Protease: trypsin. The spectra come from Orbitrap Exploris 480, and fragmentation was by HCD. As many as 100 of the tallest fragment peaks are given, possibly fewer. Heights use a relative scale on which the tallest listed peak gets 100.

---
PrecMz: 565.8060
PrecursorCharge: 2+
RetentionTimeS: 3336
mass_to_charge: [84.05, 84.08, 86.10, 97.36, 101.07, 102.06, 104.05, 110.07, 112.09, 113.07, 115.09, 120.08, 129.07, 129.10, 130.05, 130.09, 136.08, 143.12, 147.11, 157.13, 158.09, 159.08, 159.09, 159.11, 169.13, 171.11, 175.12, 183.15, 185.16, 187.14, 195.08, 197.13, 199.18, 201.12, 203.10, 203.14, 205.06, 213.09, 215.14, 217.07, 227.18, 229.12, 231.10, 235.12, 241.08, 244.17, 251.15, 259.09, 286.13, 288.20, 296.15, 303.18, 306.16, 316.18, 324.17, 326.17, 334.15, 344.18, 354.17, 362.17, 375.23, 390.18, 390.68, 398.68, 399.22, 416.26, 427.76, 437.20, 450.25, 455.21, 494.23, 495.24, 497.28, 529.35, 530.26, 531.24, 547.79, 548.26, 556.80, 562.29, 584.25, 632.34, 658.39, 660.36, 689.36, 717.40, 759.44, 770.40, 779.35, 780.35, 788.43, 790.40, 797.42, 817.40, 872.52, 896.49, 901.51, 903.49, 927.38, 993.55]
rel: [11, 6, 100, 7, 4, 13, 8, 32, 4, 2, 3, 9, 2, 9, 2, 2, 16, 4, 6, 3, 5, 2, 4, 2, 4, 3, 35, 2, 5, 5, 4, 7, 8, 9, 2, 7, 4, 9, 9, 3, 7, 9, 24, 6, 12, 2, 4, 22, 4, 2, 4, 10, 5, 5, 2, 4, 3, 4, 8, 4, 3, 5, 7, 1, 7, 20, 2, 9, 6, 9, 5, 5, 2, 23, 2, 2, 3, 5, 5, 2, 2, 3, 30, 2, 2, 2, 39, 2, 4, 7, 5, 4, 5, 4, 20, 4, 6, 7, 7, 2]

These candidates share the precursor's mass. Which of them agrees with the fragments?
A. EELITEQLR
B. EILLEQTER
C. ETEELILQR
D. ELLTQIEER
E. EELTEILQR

E, sequence EELTEILQR. Series b and y, matched ions: 6 for A, 1 for B, 5 for C, 1 for D and 8 for E.

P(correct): 99%
Assignments: 84.05 [imm E-H2O], 86.10 [imm L/I], 101.07 [imm Q], 102.06 [a1+], 112.09 [imm R-NH3], 158.09 [y1-NH3+], 175.12 [y1+], 187.14 [internal LT-CO], 197.13 [internal LT-H2O], 199.18 [internal IL-CO], 215.14 [internal LT], 227.18 [internal IL], 231.10 [a2+], 241.08 [b2-H2O+], 259.09 [b2+], 303.18 [y2+], 344.18 [a3+], 354.17 [b3-H2O+], 416.26 [y3+], 427.76 [y7-H2O++], 455.21 [b4-H2O+], 529.35 [y4+], 556.80 [p-H2O++], 584.25 [b5-H2O+], 658.39 [y5+], 759.44 [y6+], 872.52 [y7+]